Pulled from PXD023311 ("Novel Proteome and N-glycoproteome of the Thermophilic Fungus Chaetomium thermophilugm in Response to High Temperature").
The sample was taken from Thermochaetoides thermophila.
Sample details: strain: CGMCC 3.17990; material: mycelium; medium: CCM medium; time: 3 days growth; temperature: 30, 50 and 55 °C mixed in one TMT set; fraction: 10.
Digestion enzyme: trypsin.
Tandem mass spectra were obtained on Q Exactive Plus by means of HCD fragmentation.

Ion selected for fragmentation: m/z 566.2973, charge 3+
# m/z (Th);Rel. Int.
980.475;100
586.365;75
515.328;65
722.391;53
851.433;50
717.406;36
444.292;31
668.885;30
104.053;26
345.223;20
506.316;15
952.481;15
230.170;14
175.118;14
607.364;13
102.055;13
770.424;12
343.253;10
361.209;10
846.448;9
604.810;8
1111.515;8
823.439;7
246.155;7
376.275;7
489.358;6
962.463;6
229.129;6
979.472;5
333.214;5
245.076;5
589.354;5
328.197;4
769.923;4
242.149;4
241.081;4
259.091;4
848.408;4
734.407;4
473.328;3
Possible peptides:
1. (+229.16)-IYTDEEMAAVVAR, probability 99%
Modified residues: a TMT 6/10/11-plex tag on the N-terminus; Elemental formula: C71[13C]4H122N17[15N]O24S; Calculated monoisotopic mass: 1695.8705 Da; Matched intensity: 86%; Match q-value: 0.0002
Peak annotations:
* 980.475 = b6
* 586.365 = y6
* 515.328 = y5
* 722.391 = b4
* 851.433 = b5
* 717.406 = y7
* 444.292 = y4
* 104.053 = imm(M)
* 345.223 = y3
* 506.316 = b2
* 952.481 = a6
* 230.170 = tag ion
* 175.118 = y1
* 607.364 = b3
* 102.055 = imm(E)
* 343.253 = b1
* 846.448 = y8
* 1111.515 = b7
* 823.439 = a5
* 246.155 = y2
* 962.463 = b6-H2O
* 229.129 = y2-NH3
* 245.076 = int. DE
* 589.354 = b3-H2O
* 328.197 = y3-NH3
* 242.149 = int. AAV
* 241.081 = int. EE-H2O
* 259.091 = int. EE